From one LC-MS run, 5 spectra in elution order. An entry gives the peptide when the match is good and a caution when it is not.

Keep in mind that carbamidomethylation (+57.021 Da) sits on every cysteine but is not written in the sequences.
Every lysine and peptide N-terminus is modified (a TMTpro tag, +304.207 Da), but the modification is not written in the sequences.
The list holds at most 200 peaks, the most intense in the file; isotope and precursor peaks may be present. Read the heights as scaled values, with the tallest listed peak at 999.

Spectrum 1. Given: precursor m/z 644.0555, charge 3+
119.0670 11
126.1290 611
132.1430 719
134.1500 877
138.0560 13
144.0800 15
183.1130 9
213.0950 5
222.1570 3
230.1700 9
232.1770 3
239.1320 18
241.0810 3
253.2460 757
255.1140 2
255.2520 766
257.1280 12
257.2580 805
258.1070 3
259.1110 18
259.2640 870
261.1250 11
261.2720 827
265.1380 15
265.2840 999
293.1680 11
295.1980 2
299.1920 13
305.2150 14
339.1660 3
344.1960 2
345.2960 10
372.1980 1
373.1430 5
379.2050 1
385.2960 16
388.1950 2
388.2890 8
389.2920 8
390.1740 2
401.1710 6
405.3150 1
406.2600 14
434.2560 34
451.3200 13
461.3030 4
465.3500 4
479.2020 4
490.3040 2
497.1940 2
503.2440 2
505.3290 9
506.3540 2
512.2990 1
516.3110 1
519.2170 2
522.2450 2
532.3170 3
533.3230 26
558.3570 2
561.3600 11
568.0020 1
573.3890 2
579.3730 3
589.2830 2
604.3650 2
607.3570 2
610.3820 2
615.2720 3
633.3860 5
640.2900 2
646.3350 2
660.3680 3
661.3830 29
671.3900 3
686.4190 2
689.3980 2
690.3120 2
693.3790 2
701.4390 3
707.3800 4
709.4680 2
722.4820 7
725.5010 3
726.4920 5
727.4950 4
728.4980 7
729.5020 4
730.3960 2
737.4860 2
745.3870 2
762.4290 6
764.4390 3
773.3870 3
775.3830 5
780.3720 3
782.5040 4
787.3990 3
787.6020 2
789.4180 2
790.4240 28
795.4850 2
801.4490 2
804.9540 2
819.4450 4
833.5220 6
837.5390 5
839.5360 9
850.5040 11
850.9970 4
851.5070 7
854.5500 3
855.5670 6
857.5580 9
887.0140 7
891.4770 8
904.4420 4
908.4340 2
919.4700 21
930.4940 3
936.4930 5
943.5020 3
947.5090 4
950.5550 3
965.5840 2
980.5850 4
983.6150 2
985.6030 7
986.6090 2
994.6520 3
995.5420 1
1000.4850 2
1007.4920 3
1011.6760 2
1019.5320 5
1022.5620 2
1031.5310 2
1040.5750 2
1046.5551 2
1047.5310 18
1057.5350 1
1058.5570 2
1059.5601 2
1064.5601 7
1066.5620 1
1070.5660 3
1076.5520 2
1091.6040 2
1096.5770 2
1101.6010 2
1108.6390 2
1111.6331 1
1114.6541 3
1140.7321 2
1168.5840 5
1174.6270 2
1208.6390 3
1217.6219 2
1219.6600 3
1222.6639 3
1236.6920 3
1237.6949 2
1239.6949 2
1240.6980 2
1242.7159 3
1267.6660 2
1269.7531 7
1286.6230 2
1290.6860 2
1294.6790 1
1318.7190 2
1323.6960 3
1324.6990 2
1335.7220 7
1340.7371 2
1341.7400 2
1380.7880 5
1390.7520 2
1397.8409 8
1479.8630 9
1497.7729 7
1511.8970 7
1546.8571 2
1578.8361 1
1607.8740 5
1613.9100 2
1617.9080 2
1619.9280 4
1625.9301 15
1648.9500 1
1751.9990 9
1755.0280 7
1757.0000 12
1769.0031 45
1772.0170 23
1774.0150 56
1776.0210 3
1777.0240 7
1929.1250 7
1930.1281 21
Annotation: {"451.3200": "y1 +K", "1011.6760": "y3 +QK", "1140.7321": "y4 +E", "1269.7531": "y5 +E", "434.2560": "b1 +E", "533.3230": "b2 +V", "661.3830": "b3 +Q", "790.4240": "b4 +E", "919.4700": "b5 +E", "1047.5310": "b6 +Q", "994.6520": "y3-17", "1380.7880": "y6-17", "1479.8630": "y7-17", "406.2600": "a1", "505.3290": "a2", "633.3860": "a3", "762.4290": "a4", "891.4770": "a5", "1019.5320": "a6", "1930.1281": "precursor", "305.2150": "tag ion", "126.1290": "reporter ion", "132.1430": "reporter ion", "134.1500": "reporter ion"}
Match: EVQEEQKK
Est. probability: 90%

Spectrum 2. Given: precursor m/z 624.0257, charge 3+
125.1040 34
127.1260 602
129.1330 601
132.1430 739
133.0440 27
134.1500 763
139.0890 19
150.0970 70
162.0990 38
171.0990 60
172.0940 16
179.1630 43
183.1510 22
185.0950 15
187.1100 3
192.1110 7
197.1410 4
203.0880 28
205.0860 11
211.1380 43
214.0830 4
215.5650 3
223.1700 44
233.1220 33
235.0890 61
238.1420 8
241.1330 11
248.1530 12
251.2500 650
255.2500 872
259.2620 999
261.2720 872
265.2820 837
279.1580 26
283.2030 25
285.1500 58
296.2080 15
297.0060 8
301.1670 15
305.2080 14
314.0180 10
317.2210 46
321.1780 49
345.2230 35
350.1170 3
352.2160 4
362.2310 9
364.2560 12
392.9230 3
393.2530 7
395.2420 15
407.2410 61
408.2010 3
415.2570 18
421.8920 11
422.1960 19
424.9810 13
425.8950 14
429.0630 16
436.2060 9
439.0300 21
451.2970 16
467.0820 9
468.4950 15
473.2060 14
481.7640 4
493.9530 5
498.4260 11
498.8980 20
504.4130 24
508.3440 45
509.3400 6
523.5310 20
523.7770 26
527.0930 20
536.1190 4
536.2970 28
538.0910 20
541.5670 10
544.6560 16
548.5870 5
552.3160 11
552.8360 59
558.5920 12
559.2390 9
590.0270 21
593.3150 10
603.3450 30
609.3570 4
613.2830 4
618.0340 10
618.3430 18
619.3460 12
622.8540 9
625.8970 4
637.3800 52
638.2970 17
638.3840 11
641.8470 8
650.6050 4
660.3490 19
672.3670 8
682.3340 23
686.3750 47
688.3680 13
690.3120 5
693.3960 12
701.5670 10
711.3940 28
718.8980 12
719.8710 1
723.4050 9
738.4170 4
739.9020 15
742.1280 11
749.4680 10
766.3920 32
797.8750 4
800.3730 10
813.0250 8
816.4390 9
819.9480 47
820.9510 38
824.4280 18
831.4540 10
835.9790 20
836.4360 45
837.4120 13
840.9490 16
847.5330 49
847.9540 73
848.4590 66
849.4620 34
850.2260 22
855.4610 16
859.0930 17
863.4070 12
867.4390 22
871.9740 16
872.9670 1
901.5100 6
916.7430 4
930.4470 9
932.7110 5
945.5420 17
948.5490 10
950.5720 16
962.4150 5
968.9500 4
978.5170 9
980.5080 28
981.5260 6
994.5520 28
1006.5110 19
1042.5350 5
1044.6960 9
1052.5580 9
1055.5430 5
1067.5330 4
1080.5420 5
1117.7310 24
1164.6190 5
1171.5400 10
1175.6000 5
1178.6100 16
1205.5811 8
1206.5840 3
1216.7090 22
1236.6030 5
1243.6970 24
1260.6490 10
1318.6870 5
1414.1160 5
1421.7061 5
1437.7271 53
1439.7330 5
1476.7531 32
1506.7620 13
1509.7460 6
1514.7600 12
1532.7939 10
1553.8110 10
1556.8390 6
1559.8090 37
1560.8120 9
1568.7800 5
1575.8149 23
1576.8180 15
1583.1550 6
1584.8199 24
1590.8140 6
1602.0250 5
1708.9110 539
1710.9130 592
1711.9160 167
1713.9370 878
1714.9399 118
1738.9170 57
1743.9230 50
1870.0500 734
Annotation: {"508.3440": "y2 +GK", "637.3800": "y3 +E", "847.5330": "y5 +PL", "552.8360": "y7(2+) +TR", "711.3940": "y10(2+) +STE", "739.9020": "y11(2+) +G", "536.2970": "b3 +SGS", "766.3920": "b5 +TE", "867.4390": "b6 +T", "415.2570": "y5-18(2+)", "1216.7090": "y8-17", "1006.5110": "b7-17", "364.2560": "a1", "618.3430": "precursor-17(3+)", "1870.0500": "precursor", "127.1260": "reporter ion", "129.1330": "reporter ion", "132.1430": "reporter ion", "134.1500": "reporter ion", "638.3840": "y3 M+1"}
Match: SGSTETRPLEGK
Est. probability: 90%

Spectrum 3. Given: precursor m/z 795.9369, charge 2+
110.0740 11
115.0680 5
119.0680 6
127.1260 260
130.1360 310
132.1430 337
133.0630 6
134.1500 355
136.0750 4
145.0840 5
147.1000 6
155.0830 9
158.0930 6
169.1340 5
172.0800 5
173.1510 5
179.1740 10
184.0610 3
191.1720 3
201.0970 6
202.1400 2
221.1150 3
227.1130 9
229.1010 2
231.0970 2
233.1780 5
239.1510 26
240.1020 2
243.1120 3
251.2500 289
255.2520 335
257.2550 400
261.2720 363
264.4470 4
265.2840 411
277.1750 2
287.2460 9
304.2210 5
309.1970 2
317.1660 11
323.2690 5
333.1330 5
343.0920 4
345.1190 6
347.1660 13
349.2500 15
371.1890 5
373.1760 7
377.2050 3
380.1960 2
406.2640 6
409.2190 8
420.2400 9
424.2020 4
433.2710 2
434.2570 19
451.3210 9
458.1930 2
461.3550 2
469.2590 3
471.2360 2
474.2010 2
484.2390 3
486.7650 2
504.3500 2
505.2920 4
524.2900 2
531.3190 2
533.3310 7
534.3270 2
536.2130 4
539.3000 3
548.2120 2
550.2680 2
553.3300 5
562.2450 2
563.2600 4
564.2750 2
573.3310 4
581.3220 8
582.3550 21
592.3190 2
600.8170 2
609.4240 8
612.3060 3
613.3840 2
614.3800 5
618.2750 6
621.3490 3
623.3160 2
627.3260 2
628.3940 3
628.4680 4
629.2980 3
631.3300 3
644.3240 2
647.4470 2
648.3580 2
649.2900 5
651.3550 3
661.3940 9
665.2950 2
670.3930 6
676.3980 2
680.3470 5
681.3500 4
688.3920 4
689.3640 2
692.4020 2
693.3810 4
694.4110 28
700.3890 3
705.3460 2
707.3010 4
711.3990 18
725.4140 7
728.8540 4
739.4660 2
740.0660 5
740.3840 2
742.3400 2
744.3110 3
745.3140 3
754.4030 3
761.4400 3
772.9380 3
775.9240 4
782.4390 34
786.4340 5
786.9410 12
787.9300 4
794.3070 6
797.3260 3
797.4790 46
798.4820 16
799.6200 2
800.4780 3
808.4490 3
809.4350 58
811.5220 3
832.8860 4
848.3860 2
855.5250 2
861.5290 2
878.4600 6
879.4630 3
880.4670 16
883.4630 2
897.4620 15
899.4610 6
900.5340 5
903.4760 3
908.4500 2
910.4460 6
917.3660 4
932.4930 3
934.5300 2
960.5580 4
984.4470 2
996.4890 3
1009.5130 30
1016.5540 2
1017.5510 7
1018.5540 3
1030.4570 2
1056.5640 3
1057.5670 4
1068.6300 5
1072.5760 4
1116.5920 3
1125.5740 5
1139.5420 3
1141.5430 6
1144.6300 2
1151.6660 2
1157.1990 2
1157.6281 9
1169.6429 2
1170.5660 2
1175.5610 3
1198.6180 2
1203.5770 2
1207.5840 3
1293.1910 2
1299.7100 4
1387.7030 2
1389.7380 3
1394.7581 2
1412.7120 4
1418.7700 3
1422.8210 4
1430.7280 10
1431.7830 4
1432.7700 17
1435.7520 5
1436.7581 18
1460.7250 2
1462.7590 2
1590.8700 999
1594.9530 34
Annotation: {"451.3210": "y1 +K", "582.3550": "y2 +M", "711.3990": "y3 +E", "782.4390": "y4 +A", "897.4620": "y5 +D", "1157.6281": "y7 +FI", "434.2570": "b1 +E", "581.3220": "b2 +F", "694.4110": "b3 +I", "809.4350": "b4 +D", "880.4670": "b5 +A", "1009.5130": "b6 +E", "693.3810": "y3-18", "676.3980": "b3-18", "406.2640": "a1", "553.3300": "a2", "786.9410": "precursor-18(2+)", "1590.8700": "precursor", "127.1260": "reporter ion", "130.1360": "reporter ion", "132.1430": "reporter ion", "134.1500": "reporter ion"}
Match: EFIDAEMK
Est. probability: 90%

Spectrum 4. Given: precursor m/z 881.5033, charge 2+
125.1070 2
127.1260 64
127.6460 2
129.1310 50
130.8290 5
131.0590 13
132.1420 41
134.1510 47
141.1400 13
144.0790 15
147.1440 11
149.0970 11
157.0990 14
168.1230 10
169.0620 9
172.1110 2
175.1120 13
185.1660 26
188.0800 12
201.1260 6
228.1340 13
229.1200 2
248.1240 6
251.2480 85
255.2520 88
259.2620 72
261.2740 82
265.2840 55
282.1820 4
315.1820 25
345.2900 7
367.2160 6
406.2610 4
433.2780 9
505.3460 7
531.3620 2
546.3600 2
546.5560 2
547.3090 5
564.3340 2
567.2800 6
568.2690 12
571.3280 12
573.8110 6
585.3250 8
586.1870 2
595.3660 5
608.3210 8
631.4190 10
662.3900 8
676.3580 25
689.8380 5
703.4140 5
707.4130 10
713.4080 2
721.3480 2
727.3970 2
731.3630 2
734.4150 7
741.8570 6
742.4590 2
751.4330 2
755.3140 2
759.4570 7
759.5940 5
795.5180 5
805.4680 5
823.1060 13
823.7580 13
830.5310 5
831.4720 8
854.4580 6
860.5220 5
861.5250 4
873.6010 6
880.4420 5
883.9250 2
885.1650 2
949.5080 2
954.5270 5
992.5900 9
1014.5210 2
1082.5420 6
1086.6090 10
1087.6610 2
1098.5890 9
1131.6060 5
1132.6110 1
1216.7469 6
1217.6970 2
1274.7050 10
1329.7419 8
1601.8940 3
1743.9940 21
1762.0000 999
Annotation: {"547.3090": "y5", "676.3580": "y6 +E", "1131.6060": "y11", "1329.7419": "y13 +VV", "433.2780": "b1 +Q", "631.4190": "b3 +VV", "759.4570": "b5 +GA", "1762.0000": "precursor", "127.1260": "reporter ion", "129.1310": "reporter ion", "132.1420": "reporter ion", "134.1510": "reporter ion", "1132.6110": "y11 M+1"}
Match: QVVGAVIDEGLTTR
Est. probability: 60%

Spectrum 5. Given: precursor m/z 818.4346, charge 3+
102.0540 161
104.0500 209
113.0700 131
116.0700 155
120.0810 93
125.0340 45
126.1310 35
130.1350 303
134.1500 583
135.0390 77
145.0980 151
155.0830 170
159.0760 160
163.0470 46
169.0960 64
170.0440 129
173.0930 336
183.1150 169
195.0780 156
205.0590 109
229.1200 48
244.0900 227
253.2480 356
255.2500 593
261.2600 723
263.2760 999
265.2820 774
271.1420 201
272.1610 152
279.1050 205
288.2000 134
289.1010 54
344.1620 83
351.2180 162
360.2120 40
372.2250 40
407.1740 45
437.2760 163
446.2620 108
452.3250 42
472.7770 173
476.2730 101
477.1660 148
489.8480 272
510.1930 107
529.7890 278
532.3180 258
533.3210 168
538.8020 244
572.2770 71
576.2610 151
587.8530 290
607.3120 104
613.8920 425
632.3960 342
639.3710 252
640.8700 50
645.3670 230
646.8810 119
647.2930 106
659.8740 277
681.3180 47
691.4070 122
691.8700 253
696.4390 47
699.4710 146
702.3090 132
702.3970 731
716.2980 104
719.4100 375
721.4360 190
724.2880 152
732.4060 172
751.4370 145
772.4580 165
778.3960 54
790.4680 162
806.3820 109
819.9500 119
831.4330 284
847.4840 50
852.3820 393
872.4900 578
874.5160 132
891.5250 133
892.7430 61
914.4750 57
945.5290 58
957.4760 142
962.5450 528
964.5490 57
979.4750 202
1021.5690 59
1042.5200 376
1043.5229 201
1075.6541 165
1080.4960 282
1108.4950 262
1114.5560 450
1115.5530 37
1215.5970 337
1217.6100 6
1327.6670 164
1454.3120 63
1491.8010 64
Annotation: {"288.2000": "y2 +LR", "645.3670": "y5 +TQQ", "702.3970": "y6 +G", "831.4330": "y7 +E", "632.3960": "b3 +DLV", "790.4680": "b5 +SA", "891.5250": "b6 +T", "962.5450": "b7 +A", "1075.6541": "b8 +L", "914.4750": "y8-64", "1114.5560": "y10-64", "1215.5970": "y11-64", "681.3180": "y12-17(2+)", "772.4580": "b5-18", "102.0540": "immonium E", "104.0500": "immonium M", "126.1310": "reporter ion", "130.1350": "reporter ion", "134.1500": "reporter ion", "1115.5530": "y10-64 M+1"}
Match: DLVSATALVTAEM[+15.9949]EGTQQLR
Est. probability: 90%

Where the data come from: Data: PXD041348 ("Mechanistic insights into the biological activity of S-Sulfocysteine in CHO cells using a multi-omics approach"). Sample origin: Cricetulus griseus. The study examines how S-sulfocysteine, a cysteine derivative used in feeds, is taken up and metabolized by antibody-producing CHO-K1 GS cells during a fed-batch process. Cells fed cysteine or S-sulfocysteine were sampled over culture days for metabolomics and TMT-based proteomics. These runs are high-pH fractions of one TMT-multiplexed day-10 proteome sample. Sample details: run type: fraction series; strain: CHO-K1 GS; material: cells; extract: tryptic peptides, high pH reversed-phase fraction; fraction: fraction 2. Peptides were produced with trypsin as the protease. Note that the instrument was timsTOF Pro.